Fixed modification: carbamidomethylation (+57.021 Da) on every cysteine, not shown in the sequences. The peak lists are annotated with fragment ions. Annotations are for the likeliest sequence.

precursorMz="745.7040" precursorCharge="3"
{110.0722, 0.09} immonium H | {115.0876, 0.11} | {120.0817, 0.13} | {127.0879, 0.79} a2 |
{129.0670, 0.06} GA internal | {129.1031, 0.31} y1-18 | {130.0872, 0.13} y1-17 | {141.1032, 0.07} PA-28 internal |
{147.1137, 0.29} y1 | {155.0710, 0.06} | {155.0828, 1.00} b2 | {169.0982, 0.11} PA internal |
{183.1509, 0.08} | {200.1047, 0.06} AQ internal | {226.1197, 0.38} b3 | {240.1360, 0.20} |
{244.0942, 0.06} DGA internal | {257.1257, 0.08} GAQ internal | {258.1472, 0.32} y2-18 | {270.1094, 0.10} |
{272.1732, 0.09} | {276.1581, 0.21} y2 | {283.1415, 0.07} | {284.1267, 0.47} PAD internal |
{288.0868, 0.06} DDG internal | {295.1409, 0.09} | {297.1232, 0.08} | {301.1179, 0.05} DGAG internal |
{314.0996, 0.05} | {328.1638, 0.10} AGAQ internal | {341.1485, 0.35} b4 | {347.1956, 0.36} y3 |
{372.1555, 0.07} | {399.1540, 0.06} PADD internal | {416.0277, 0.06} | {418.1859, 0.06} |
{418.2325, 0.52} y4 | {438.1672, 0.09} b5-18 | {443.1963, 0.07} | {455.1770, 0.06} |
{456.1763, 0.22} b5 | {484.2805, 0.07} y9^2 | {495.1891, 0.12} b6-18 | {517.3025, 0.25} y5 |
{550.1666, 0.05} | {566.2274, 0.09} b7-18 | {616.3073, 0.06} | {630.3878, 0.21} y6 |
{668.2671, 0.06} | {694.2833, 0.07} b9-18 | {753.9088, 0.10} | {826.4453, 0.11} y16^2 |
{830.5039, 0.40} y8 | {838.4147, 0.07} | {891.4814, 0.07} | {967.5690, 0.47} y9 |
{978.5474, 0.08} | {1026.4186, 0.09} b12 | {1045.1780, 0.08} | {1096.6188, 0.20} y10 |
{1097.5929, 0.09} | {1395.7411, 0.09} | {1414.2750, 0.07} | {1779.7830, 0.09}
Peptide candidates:
1. GPADDGAGAQADLEHSLLVAAEK (0.99)
PTMs: none | Formula: C94H151N27O36 | Precursor mass error: +3.9 ppm | Matched intensity: 79% | Source protein: Pro-opiomelanocortin (POMC, P01189) | Position in protein: 193-215 | Organism: Homo sapiens | Order not shown by the fragments: G1-P2, G6-A7, G8-D12, S16-L17

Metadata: The sample under study is from Homo sapiens. MS/MS fragmentation: HCD.